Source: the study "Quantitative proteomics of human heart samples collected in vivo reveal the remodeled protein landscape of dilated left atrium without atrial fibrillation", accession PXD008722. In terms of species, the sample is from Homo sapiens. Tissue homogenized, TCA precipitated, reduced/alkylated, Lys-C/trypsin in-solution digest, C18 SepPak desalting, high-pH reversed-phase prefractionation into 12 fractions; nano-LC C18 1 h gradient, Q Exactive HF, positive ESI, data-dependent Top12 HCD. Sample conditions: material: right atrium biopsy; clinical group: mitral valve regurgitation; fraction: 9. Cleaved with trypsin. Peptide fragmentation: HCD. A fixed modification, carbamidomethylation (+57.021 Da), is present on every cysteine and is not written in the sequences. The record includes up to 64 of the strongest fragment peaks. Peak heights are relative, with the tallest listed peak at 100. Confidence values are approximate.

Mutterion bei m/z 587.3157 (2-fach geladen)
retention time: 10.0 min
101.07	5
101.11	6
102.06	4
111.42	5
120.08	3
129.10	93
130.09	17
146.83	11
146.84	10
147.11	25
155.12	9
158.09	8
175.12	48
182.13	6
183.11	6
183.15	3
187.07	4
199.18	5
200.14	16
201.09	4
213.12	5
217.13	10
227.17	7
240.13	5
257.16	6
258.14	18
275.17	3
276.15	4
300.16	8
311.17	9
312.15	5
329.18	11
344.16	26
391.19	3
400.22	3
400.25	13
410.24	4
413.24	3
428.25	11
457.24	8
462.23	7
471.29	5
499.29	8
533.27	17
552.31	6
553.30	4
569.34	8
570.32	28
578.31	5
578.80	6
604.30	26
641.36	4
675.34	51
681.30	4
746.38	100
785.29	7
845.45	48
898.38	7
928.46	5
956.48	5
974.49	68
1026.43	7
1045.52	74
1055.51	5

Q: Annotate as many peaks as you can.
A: y_1 at 175.12; y_3 at 391.19; y_4 at 462.23; y_5 at 533.27; y_6 at 604.30; y_7 at 675.34; y_8 at 746.38; y_9 at 845.45; y_10 at 974.49; y_11 at 1045.52; b_2 at 200.14; b_3 at 329.18; b_4 at 428.25; b_5 at 499.29; b_6 at 570.32; b_7 at 641.36; y_1-NH3 at 158.09; y_10-H2O at 956.48; b_2-H2O at 182.13; b_2-NH3 at 183.11; b_3-H2O at 311.17; b_3-NH3 at 312.15; b_4-H2O at 410.24; b_6-H2O at 552.31; b_6-NH3 at 553.30; a_1 at 101.11; a_4 at 400.25; a_5 at 471.29; precursor-H2O^2+ at 578.31; precursor-NH3^2+ at 578.80; int AE at 201.09; int AEV at 300.16; imm(E) at 102.06

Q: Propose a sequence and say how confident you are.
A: KAEVAAAAASER
Confidence: 0.99
Other candidates: nothing close